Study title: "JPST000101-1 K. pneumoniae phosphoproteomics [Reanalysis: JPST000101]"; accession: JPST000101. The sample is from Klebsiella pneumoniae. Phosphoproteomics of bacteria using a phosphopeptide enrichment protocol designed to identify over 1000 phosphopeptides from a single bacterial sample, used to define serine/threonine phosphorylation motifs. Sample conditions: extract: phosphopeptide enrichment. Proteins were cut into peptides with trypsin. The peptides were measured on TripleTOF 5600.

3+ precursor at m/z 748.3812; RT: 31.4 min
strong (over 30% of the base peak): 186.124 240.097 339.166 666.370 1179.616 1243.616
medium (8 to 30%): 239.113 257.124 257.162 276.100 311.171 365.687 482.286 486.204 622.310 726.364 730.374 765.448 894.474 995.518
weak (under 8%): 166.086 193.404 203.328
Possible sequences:
1. QQVM[Oxidation]QIAGKPSTEVTM[Oxidation]VHAR (60%)
Annotation:
1179.616 → y11-CH4SO
1243.616 → y11
666.370 → y6-CH4SO
339.166 → b3-NH3
186.124 → int GK
240.097 → b2-NH3
622.310 → y11^2
239.113 → b2-H2O
730.374 → y6
486.204 → b4-NH3
482.286 → y4
257.124 → b2
726.364 → b6-H2O
276.100 → int M[Oxidation]Q
365.687 → y6^2
257.162 → int AGK